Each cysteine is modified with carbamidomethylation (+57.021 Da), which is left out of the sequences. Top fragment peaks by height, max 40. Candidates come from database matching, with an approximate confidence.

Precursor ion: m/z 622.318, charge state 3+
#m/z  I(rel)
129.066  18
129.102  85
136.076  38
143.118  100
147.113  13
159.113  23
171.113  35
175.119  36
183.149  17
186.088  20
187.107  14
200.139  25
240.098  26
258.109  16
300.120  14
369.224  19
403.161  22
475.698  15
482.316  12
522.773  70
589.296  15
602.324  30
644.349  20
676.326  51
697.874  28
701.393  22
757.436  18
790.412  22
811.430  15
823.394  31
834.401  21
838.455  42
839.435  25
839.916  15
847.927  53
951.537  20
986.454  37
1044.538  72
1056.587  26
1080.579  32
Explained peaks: 143.118 = a2; 171.113 = b2; 175.119 = y1; 602.324 = y5; 697.874 = y12 2+; 701.393 = y6; 790.412 = y14 2+; 838.455 = y7; 847.927 = y15 2+; 951.537 = y8; 1080.579 = y9
Candidates, best first:
  AVDGQTNVEIHVLQGER, probability 0.90
Molecular formula: C78H129N25O28
Calculated mass: 1863.9439 Da
Intensity explained: 35%
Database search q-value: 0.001
Specificity: one end was not made by the enzyme

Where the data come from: Digestion: trypsin. Instrument and fragmentation method: Q Exactive, HCD.